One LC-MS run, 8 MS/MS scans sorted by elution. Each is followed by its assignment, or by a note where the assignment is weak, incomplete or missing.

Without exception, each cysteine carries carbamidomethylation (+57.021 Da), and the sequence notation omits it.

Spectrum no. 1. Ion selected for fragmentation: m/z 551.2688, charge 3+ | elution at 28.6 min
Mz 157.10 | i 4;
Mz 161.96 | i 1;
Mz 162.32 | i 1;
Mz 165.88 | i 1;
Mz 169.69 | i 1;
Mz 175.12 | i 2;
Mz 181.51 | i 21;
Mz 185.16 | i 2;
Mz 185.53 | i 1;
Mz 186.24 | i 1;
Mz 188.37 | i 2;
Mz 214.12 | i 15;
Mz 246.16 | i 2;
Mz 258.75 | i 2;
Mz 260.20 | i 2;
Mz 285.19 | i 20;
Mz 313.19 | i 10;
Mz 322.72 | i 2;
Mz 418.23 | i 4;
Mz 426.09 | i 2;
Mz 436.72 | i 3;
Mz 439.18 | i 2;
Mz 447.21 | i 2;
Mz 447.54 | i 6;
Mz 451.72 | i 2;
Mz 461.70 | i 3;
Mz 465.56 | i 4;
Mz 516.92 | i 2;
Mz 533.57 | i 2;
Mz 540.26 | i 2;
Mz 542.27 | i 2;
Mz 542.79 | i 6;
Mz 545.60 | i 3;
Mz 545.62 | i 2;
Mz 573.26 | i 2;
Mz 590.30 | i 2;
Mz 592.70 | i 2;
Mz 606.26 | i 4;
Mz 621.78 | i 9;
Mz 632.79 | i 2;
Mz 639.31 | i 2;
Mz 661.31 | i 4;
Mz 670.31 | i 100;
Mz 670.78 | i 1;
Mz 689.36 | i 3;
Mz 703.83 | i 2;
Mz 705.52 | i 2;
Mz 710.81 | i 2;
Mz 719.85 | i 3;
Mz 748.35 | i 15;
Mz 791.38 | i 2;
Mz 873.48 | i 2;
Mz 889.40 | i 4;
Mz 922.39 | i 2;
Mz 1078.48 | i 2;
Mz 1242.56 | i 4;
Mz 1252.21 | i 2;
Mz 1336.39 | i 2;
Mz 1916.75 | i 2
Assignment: GVGVPPEDDRPDSPSK
ID confidence: 0.90
Calculated monoisotopic mass: 1650.7849 Da
Protein's organism: Chlamydomonas reinhardtii
Peak labels: 157.10 (b2); 214.12 (b3); 285.19 (a4); 313.19 (b4); 418.23 (y4); 439.18 (int(PPED)); 573.26 (y10 2+); 621.78 (y11 2+); 661.31 (b13 2+); 670.31 (y12 2+); 719.85 (y13 2+); 748.35 (y14 2+); 1242.56 (y11)

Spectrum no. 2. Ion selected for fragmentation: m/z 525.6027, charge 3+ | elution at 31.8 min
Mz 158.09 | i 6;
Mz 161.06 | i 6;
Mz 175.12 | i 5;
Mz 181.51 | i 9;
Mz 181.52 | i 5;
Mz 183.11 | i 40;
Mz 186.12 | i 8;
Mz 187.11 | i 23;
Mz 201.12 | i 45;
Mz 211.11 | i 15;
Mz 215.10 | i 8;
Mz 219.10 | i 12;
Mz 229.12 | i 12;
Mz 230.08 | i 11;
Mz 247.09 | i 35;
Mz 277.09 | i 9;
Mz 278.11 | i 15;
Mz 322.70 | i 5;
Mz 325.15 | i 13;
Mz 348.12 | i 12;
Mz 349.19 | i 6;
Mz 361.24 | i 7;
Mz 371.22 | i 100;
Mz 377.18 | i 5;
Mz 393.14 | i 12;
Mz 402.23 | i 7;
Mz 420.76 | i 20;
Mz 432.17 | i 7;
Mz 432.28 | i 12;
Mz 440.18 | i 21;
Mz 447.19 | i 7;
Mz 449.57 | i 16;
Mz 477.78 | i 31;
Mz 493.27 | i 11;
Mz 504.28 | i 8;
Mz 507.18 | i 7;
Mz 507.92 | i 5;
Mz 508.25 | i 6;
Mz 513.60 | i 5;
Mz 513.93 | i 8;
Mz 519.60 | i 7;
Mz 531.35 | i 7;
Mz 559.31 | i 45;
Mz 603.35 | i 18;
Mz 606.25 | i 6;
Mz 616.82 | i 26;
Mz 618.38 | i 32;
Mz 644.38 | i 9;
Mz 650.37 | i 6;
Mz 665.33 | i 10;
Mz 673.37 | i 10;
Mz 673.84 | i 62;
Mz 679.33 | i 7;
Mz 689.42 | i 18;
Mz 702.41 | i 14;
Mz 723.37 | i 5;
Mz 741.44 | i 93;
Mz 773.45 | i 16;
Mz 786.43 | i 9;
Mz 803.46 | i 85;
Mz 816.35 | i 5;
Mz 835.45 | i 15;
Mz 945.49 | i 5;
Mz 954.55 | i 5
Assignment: EVNDYNVPGGKLNR
ID confidence: 0.99
Calculated monoisotopic mass: 1573.7849 Da
Protein's organism: Chlamydomonas reinhardtii
Peak labels: 158.09 (y1-NH3); 175.12 (y1); 186.12 (int(GK)); 201.12 (a2); 211.11 (b2-H2O); 229.12 (b2); 230.08 (int(ND)); 278.11 (int(YN)); 322.70 (y6 2+); 325.15 (b3-H2O); 371.22 (y7 2+); 377.18 (int(YNV)); 393.14 (int(NDY)); 420.76 (y8 2+); 440.18 (b4-H2O); 449.57 (y12 3+); 477.78 (y9 2+); 507.18 (int(NDYN)); 519.60 (precursor-H2O 3+); 559.31 (y10 2+); 616.82 (y11 2+); 644.38 (y6); 665.33 (y12-NH3 2+); 673.84 (y12 2+); 723.37 (y13 2+); 741.44 (y7); 816.35 (b7-H2O); 954.55 (y9)

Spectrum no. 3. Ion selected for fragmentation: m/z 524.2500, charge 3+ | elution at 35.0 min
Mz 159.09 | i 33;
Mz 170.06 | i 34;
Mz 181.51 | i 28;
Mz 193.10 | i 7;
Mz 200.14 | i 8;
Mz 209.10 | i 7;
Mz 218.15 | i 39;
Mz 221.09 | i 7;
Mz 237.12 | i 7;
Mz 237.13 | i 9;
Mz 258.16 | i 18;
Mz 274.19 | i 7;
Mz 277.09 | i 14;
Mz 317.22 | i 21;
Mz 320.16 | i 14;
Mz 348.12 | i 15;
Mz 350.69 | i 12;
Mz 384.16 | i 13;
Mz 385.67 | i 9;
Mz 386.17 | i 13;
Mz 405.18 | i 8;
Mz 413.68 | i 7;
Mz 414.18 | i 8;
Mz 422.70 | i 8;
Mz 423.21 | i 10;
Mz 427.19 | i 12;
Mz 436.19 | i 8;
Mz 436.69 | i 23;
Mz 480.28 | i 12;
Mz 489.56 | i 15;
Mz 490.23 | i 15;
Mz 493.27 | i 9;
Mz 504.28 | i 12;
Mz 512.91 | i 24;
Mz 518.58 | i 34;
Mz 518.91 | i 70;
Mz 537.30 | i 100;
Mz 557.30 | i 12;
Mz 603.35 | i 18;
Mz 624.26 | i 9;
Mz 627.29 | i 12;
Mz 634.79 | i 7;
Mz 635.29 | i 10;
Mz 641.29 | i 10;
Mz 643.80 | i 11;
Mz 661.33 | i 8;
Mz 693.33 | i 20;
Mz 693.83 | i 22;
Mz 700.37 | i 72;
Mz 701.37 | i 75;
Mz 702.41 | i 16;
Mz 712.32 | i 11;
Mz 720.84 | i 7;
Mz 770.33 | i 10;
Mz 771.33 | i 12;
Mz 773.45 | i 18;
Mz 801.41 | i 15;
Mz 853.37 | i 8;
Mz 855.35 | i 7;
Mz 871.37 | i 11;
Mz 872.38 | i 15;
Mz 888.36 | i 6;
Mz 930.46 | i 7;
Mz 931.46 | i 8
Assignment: WVHAM(+15.99)ETYGYVAK
ID confidence: 0.99
Calculated monoisotopic mass: 1569.7286 Da
Protein's organism: Chlamydomonas reinhardtii
Peak labels: 159.09 (immonium W); 200.14 (y2-H2O); 218.15 (y2); 258.16 (a2); 317.22 (y3); 320.16 (int(GYV)); 348.12 (int(AM(+15.99)E)); 350.69 (y6 2+); 384.16 (int(YGY)); 385.67 (b6 2+); 423.21 (b3); 427.19 (b7-H2O 2+); 436.19 (b7 2+); 480.28 (y4); 537.30 (y5); 641.29 (b5); 700.37 (y6); 770.33 (b6); 801.41 (y7); 853.37 (b7-H2O); 871.37 (b7); 930.46 (y8); 931.46 (y8 M+1)

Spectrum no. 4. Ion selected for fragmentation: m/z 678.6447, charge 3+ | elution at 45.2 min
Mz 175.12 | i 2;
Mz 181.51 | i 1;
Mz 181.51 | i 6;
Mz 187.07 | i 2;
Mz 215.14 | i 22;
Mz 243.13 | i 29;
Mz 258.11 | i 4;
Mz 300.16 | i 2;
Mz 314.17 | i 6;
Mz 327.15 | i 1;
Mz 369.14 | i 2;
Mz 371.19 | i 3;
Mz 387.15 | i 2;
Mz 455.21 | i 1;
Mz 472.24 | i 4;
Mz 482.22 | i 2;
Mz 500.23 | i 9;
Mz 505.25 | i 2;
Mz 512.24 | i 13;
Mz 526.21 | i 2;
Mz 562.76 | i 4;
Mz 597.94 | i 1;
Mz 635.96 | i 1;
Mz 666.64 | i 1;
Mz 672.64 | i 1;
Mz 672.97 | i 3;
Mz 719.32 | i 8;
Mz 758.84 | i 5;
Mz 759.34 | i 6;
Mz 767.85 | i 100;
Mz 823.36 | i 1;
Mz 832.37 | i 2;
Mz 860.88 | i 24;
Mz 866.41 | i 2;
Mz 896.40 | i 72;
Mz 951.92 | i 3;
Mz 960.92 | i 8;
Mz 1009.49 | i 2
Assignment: LEAGEPPTDDAEREWYR
ID confidence: 0.99
Calculated monoisotopic mass: 2032.9126 Da
Protein's organism: Chlamydomonas reinhardtii
Peak labels: 175.12 (y1); 187.07 (int(GE)); 215.14 (a2); 243.13 (b2); 258.11 (int(EAG)); 314.17 (b3); 327.15 (y4 2+); 371.19 (b4); 387.15 (int(EAGE)); 472.24 (a5); 482.22 (b5-H2O); 500.23 (b5); 505.25 (y7 2+); 526.21 (int(PPTDD)); 562.76 (y8 2+); 597.94 (y15 3+); 672.64 (precursor-H2O 3+); 672.97 (precursor-NH3 3+); 719.32 (y11 2+); 758.84 (y12-H2O 2+); 759.34 (y12-NH3 2+); 767.85 (y12 2+); 823.36 (y13-H2O 2+); 832.37 (y13 2+); 860.88 (y14 2+); 896.40 (y15 2+); 951.92 (y16-H2O 2+); 960.92 (y16 2+); 1009.49 (y7)

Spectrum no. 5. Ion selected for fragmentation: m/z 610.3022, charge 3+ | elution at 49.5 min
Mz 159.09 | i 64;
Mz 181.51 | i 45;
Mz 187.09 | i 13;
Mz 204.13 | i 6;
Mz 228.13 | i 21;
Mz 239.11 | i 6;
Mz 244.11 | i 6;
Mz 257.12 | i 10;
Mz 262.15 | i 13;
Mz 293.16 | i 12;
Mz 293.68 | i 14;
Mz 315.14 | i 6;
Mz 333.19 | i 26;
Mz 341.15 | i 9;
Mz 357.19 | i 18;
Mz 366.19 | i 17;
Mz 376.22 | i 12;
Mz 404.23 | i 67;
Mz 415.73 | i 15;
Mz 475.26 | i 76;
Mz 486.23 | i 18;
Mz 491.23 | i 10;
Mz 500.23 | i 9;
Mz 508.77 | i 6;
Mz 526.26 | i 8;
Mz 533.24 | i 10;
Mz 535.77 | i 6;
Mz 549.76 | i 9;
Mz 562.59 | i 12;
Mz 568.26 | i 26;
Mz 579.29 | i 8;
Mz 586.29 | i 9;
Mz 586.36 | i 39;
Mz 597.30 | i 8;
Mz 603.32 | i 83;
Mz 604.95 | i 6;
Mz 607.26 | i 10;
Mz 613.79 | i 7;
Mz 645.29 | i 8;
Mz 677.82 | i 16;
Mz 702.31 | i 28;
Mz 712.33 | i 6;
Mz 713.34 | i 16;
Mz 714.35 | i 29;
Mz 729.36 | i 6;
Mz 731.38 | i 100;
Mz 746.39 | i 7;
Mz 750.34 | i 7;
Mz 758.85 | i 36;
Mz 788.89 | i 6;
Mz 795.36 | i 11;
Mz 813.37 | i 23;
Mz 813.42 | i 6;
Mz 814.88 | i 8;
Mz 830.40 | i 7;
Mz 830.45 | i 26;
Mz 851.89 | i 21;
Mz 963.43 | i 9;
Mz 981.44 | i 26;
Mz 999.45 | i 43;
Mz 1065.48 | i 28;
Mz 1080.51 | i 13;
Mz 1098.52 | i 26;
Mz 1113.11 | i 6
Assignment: LGSGGPGADTWVQQAAASR
ID confidence: 0.99
Calculated monoisotopic mass: 1827.8864 Da
Protein's organism: Chlamydomonas reinhardtii
Peak labels: 159.09 (immonium W); 228.13 (int(VQ)); 257.12 (int(QQ)); 262.15 (y2); 293.16 (y6-H2O 2+); 333.19 (y3); 341.15 (int(PGAD)); 357.19 (y7-H2O 2+); 366.19 (y7 2+); 404.23 (y4); 415.73 (y8 2+); 475.26 (y5); 508.77 (y9 2+); 526.26 (b7); 579.29 (b8-H2O); 586.29 (y6-NH3); 597.30 (b8); 603.32 (y6); 712.33 (b9); 714.35 (y7-NH3); 729.36 (y14 2+); 731.38 (y7); 795.36 (b10-H2O); 813.37 (b10); 813.42 (y8-NH3); 830.45 (y8); 981.44 (b11-H2O); 999.45 (b11); 1080.51 (b12-H2O); 1098.52 (b12)

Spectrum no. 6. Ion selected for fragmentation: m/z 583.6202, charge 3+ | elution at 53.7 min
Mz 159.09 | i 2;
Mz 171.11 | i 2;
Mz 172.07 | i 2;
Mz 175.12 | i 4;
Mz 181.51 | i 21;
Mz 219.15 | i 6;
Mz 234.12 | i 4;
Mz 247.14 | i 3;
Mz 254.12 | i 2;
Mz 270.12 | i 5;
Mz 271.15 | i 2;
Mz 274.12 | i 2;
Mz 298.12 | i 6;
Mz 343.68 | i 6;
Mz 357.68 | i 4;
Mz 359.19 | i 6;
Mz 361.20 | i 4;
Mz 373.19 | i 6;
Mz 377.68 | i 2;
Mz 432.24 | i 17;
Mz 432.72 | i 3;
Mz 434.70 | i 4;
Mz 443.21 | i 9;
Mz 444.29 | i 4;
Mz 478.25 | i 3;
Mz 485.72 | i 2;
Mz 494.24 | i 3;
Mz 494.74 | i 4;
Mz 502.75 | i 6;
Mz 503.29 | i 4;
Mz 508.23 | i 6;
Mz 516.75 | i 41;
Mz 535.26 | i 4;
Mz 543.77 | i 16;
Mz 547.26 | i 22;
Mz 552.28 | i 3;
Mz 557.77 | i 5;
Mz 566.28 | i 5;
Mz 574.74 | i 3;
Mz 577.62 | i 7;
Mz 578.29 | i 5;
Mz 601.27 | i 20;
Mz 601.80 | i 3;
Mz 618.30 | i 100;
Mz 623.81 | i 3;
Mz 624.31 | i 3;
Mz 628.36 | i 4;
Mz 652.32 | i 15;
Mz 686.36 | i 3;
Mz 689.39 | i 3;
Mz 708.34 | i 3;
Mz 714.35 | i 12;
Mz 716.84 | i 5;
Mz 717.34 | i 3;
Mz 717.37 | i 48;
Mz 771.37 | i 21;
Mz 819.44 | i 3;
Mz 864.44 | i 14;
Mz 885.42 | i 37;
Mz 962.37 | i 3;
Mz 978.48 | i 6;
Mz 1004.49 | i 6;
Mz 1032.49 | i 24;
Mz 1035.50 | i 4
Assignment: NRESNLGNFVADAWR
ID confidence: 0.99
Calculated monoisotopic mass: 1747.8390 Da
Protein's organism: Chlamydomonas reinhardtii
Peak labels: 159.09 (immonium W); 171.11 (int(LG)); 172.07 (int(GN)); 175.12 (y1); 219.15 (int(FV-CO)); 247.14 (int(FV)); 254.12 (b2-NH3); 271.15 (b2); 357.68 (b6 2+); 359.19 (y6 2+); 361.20 (y2); 377.68 (b7-NH3 2+); 432.24 (y3); 432.72 (y7 2+); 434.70 (b8-NH3 2+); 443.21 (b8 2+); 508.23 (b9-NH3 2+); 516.75 (b9 2+); 547.26 (y4); 557.77 (b10-NH3 2+); 566.28 (b10 2+); 577.62 (precursor-H2O 3+); 601.27 (b5); 601.80 (b11 2+); 618.30 (y5); 686.36 (a6); 714.35 (b6); 717.37 (y6); 771.37 (b7); 864.44 (y7); 885.42 (b8); 978.48 (y8); 1004.49 (a9); 1032.49 (b9); 1035.50 (y9)

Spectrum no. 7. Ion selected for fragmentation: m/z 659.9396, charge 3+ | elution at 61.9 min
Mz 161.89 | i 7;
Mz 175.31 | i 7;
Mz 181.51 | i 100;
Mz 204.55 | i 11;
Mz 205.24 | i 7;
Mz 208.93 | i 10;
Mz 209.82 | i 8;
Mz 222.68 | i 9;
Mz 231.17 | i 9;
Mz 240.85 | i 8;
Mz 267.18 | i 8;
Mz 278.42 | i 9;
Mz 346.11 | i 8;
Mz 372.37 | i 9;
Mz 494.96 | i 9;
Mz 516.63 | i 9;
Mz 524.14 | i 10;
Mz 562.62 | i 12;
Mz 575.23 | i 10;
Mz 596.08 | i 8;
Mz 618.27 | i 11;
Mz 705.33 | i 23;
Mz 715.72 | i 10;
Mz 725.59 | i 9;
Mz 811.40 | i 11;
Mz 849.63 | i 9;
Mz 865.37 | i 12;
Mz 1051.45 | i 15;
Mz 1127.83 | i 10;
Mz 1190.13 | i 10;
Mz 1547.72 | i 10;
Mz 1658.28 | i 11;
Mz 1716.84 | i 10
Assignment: ANGFEGGFM(+15.99)WCCEQLR
ID confidence: 0.60
Alternatives: something unlisted - 0.40
Peak labels: 705.33 (y5); 865.37 (y6); 1051.45 (y7)

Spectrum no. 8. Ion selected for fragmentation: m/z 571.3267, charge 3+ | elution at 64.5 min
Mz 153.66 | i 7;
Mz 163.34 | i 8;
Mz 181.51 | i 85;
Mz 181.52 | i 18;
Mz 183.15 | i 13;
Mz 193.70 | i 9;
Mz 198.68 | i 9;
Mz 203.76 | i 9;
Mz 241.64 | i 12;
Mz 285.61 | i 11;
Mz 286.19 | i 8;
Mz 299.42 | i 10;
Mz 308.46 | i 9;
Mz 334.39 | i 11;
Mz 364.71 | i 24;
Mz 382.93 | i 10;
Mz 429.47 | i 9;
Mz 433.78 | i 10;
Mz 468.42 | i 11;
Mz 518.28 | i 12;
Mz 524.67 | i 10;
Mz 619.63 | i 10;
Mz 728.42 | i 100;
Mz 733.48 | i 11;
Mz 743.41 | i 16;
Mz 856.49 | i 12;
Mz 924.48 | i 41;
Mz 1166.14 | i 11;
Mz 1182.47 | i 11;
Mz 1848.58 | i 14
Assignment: MKLELAGLQPILEEK
ID confidence: 0.90
Calculated monoisotopic mass: 1710.9590 Da
Protein's organism: Chlamydomonas reinhardtii
Peak labels: 364.71 (y6 2+); 518.28 (y4); 728.42 (y6); 743.41 (b7); 856.49 (b8)

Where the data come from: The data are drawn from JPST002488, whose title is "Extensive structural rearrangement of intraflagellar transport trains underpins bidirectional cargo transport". The material is from Chlamydomonas reinhardtii. The study determines the structure of retrograde intraflagellar transport trains in Chlamydomonas cilia using cryo-electron tomography and in situ cross-linking mass spectrometry. Cilia from a temperature-sensitive dynein-2 mutant, shifted to the restrictive temperature to enrich retrograde trains, were cross-linked with DSSO during deciliation. Size-exclusion fractions of the digest were analysed by LC-MS in two independent preparations. Experimental condition: strain: CC-4422 (dhc1b-3, mt+); genotype: dhc1b-3 temperature-sensitive dynein-2 heavy chain mutant; material: cilia; treatment: 34 °C for 10 hours, in situ DSSO cross-linking; medium: Tris-acetate-phosphate (TAP); extract: DSSO cross-linked peptides, size exclusion chromatography fraction; fraction: SEC B12. Protein digestion was performed with trypsin. Source instrument: Orbitrap Eclipse.